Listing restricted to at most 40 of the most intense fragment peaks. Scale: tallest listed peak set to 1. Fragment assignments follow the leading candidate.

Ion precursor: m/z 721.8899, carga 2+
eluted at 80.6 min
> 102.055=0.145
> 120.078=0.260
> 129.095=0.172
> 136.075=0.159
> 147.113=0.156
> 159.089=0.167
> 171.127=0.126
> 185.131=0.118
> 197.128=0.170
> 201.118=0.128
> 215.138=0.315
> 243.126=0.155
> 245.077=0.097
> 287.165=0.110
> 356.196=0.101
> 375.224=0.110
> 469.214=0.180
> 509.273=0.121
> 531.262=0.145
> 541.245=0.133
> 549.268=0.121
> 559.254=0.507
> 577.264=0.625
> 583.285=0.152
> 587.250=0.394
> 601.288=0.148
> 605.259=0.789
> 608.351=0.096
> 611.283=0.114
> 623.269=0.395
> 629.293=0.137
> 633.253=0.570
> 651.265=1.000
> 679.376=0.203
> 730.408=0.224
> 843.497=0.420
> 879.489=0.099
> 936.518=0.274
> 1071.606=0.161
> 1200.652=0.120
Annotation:
147.113	y1 +K
375.224	y3 +LD
730.408	y6 +NQI
843.497	y7 +L
1071.606	y9 +DI
1200.652	y10 +E
102.055	a1
215.138	a2
Putative peptide: ELEDILNQILDK (99%)
Formula: C63H107N15O23
Calculated mass: 1441.7664 Da
Precursor mass error: -0.8 ppm
Share of listed intensity explained: 17%
Backbone bonds with an ion: 6 of 11
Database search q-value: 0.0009
Order taken from the database: E1-L2, D4-I5, N7-I9, L10-D11

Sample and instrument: The protease used was trypsin.